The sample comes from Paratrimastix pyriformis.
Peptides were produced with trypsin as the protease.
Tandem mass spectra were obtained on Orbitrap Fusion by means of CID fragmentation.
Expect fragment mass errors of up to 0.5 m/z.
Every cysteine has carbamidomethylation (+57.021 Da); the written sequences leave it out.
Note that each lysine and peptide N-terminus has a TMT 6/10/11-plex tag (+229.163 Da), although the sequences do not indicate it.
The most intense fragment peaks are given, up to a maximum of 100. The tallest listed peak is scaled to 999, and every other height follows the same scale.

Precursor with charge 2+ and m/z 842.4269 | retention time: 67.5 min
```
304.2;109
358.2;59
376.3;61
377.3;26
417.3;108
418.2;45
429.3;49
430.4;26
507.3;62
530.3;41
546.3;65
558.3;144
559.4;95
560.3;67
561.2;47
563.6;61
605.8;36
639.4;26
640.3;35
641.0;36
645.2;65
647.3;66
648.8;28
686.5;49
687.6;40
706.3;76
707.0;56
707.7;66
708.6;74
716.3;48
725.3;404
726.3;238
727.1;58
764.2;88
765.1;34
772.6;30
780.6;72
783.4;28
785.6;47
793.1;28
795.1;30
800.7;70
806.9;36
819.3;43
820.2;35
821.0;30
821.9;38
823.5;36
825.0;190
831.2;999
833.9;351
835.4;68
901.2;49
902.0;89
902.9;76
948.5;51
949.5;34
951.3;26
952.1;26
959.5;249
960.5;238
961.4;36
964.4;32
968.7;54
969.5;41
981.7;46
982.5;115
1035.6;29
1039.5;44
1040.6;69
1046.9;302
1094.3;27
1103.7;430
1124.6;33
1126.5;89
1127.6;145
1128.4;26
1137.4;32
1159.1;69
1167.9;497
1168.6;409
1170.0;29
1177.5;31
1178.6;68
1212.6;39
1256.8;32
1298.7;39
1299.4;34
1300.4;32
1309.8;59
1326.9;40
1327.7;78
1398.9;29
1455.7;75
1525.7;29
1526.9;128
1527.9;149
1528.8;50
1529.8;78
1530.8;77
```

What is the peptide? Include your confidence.
GAAESAQDSMMK [high]

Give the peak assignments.
376.3,y1
507.3,y2
725.3,y4
1039.5,y7
1126.5,y8
358.2,b2
429.3,b3
558.3,b4
959.5,b8
1177.5,b10
823.5,y5-NH3
530.3,a4
726.3,y4 iso1

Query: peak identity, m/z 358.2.
At m/z 358.2: b2, corresponding to the first 2 residues (GA), charge 1+.

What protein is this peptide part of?
ODAD1 central coiled coil region domain-containing protein (PAPYR_2210, A0ABQ8UTX8), residues 315 to 326.

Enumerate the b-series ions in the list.
b2, b3, b4, b8 and b10.

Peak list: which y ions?
y1, y2, y4, y7 and y8.